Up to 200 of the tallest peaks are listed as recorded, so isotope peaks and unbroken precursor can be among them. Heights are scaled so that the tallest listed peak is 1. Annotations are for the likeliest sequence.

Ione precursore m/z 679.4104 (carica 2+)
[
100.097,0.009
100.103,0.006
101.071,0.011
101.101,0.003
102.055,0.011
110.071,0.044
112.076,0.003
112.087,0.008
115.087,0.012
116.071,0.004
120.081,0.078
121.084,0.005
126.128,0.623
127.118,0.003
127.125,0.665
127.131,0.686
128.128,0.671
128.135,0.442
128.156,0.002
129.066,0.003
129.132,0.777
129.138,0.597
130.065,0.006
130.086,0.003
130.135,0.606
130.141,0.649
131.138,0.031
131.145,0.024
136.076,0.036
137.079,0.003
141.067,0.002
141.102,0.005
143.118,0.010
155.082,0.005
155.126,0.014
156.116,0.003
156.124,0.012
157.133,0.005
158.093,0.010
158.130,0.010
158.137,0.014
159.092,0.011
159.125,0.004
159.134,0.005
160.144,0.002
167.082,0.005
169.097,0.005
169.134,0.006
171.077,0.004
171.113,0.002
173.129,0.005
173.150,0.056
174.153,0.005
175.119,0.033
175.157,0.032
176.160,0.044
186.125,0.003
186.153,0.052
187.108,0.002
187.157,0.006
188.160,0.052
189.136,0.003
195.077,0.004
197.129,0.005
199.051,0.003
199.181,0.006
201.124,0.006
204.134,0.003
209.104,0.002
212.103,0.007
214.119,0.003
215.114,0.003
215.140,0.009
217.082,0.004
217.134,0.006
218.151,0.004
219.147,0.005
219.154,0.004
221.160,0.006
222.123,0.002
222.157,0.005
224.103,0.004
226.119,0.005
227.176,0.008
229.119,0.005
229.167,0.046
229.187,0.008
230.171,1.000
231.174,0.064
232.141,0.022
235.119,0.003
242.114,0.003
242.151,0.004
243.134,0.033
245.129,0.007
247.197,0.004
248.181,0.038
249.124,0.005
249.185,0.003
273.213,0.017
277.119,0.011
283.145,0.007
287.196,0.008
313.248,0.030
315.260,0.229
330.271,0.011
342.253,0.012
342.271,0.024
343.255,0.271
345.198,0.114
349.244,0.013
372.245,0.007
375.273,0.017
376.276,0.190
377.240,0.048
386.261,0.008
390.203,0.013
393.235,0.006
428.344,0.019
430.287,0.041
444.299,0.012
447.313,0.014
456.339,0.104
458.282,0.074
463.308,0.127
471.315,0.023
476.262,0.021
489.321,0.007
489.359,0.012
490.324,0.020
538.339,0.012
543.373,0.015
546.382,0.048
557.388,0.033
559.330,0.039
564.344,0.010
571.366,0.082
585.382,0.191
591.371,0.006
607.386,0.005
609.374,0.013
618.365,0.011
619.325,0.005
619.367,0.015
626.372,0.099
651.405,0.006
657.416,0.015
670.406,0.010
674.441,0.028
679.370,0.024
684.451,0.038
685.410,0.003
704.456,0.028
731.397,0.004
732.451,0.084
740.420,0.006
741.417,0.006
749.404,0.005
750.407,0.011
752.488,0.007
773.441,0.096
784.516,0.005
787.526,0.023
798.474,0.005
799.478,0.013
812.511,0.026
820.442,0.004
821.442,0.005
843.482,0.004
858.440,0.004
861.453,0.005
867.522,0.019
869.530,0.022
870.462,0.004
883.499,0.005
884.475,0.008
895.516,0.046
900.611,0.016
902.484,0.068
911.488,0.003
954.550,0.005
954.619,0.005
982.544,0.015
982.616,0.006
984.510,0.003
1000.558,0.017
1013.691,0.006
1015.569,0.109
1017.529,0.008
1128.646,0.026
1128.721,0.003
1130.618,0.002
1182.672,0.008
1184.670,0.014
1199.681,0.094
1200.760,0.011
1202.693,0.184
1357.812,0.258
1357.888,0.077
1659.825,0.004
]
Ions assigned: immonium E at 102.06, immonium F at 120.08, immonium F isotope at 121.08, tag reporter at 126.13, tag reporter at 127.13, tag reporter at 127.13, tag reporter at 128.13, tag reporter at 128.14, tag reporter at 129.13, tag reporter at 129.14, tag reporter at 130.14, tag reporter at 130.14, tag reporter at 131.14, tag reporter at 131.15, immonium Y at 136.08, immonium Y isotope at 137.08, tag ion at 230.17, tag ion isotope at 231.17, a1 at 315.26, b1 at 343.26, y1 at 376.28, int(LEF) at 390.20, a2 at 428.34, b2 at 456.34, y2 at 463.31, a3 at 557.39, b3 at 585.38, y3 at 626.37, precursor-18^2+ at 670.41, a4 at 704.46, b4 at 732.45, y4 at 773.44, a5 at 867.52, y5-18 at 884.48, b5 at 895.52, y5 at 902.48, a6 at 954.55, b6 at 982.54, y6 at 1015.57, precursor at 1357.81
Putative peptide: [TMT6plex]-ILEFYSK[TMT6plex] (99%)
Mods: a TMT 6/10/11-plex tag on the N-terminus and a TMT 6/10/11-plex tag on K7 | Molecular formula: C60[13C]8H106N10[15N]2O16 | Matched intensity: 79% | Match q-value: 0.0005 | Species: Homo sapiens | Observed mass: 1356.806 Da

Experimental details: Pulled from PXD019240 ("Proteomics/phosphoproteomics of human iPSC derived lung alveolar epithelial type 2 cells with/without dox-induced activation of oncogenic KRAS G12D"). The sample material stems from Homo sapiens. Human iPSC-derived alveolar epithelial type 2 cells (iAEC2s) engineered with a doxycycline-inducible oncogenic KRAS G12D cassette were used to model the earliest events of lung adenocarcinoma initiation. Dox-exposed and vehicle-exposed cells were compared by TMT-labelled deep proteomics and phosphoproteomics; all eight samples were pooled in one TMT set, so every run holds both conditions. The sample: strain: iPSC line with NKX2-1 GFP and SFTPC tdTomato reporters; material: iPSC-derived alveolar epithelial type 2 cells; genotype: doxycycline-inducible KRAS G12D in AAVS1; extract: whole proteome; tmt mix: doxycycline vs vehicle. Protease for the digest: trypsin. The mass spectrometer used for acquisition was Q Exactive HF-X. Fragment peaks have been charge-reduced to 1+ wherever their charge could be determined.